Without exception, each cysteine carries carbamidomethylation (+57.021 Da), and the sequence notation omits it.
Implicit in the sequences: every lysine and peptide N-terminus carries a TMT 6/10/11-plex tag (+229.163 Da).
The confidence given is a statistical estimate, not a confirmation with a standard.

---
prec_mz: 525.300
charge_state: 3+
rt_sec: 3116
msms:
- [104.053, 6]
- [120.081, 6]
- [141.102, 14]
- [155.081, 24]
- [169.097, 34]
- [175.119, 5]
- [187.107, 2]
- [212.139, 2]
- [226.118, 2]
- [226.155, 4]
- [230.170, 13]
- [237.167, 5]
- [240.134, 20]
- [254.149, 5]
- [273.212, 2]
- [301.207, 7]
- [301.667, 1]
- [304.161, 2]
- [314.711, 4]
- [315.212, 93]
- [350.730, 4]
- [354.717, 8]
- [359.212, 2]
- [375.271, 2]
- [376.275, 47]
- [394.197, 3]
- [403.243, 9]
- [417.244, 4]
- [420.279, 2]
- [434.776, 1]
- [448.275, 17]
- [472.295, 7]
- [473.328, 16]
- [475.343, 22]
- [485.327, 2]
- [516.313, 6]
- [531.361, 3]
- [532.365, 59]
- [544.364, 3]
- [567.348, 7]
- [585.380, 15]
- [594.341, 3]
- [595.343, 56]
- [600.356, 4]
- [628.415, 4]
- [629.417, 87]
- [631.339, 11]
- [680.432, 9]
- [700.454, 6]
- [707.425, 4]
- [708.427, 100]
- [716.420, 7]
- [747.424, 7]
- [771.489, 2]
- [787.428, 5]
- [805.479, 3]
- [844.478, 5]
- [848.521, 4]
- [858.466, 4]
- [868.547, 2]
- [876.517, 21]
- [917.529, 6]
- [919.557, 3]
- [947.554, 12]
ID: ELLMAGVDVLER (90%)
Chemical formula: C66[13C]4H121N16[15N]O21S
Calculated monoisotopic mass: 1572.8748 Da
Intensity explained: 11%
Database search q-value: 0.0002
Species: Oceanidesulfovibrio marinus
Observed mass: 1572.878 Da
Order not shown by the fragments: none
Ion assignments: {"Imm-M": 104.053, "y1": 175.119, "intact tag": 230.170, "y2": 304.161, "b1": 359.212, "y3": 417.244, "b2": 472.295, "y4": 516.313, "b3": 585.380, "y5": 631.339, "b4": 716.420, "y7": 787.428, "b6": 844.478, "y8": 858.466}
Further peaks fit a co-eluting peptide: AFFLPAAPGVK [z=3] - y1 376.275, b2 448.275, y2 475.343, y3 532.365, b3 595.343, y4 629.417, y5 700.454, b4 708.427, y6 771.489, b5 805.479, y7 868.547, b6 876.517, b7 947.554

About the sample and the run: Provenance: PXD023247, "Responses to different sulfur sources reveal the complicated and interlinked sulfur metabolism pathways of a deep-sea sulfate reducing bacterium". Organism of origin: Oceanidesulfovibrio marinus. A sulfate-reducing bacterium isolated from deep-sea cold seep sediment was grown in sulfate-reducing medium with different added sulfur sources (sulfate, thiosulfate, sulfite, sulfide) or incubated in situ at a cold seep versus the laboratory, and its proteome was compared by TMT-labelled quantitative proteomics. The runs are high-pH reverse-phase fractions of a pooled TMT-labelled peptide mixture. Sample details: run type: fraction series; strain: CS1; material: cells. Proteolysis was carried out with trypsin. Acquisition: HCD on Q Exactive Plus.